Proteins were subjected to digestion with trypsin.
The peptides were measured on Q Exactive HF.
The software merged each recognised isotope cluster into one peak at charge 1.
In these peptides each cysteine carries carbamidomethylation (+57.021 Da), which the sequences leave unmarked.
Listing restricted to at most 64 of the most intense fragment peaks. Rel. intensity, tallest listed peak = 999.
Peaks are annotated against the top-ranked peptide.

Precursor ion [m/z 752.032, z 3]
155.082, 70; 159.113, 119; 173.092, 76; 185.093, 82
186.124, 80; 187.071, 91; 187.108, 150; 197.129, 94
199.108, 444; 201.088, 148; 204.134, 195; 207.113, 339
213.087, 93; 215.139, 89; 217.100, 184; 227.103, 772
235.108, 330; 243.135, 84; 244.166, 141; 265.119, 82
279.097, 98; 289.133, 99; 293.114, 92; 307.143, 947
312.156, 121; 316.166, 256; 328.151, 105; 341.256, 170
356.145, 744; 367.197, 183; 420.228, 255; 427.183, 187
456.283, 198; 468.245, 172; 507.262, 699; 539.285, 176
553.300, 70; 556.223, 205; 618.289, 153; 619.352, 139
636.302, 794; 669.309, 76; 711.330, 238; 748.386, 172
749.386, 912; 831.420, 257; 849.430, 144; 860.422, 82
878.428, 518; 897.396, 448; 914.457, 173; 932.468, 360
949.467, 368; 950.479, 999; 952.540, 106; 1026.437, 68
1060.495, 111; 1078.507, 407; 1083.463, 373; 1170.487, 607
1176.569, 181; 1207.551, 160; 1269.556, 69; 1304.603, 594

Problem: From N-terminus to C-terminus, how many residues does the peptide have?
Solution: 19 residues in total.

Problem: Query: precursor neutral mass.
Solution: 2253.074 Da. Working: subtract the proton mass 1.00728 from the m/z, then multiply by 3.

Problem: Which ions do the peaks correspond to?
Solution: 307.143 y2 +CK, 420.228 y3 +L, 507.262 y4 +S, 636.302 y5 +E, 749.386 y6 +I, 878.428 y7 +E, 949.467 y8 +A, 1078.507 y9 +E, 1207.551 y10 +E, 1304.603 y11 +P, 341.256 b3 +KLV, 456.283 b4 +D, 619.352 b5 +Y, 748.386 b6 +E, 849.430 b7 +T, 950.479 b8 +T, 1176.569 b10 +PE, 289.133 y2-H2O, 618.289 y5-H2O, 860.422 y7-H2O, 1060.495 y9-H2O, 831.420 b7-H2O, 932.468 b8-H2O, 173.092 int. EA-CO, 199.108 int. TP, 201.088 int. EA, 215.139 int. EI-CO, 227.103 int. PE, 243.135 int. EI, 265.119 int. YE-CO, 279.097 int. DY, 293.114 int. YE, 328.151 int. TPE, 356.145 int. PEE, 427.183 int. PEEA, 556.223 int. PEEAE, 669.309 int. PEEAEI

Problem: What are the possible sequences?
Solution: KLVDYETTPEEAEIESLCK
Match probability: 99%
Alternative assignments: nothing close

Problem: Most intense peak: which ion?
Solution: The ion b8 gives the peak at m/z 950.479; it corresponds to the first 8 residues (KLVDYETT), charge 1+.

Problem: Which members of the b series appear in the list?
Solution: b3, b4, b5, b6, b7, b8 and b10.

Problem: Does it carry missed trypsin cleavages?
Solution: Uncut after K1; total 1.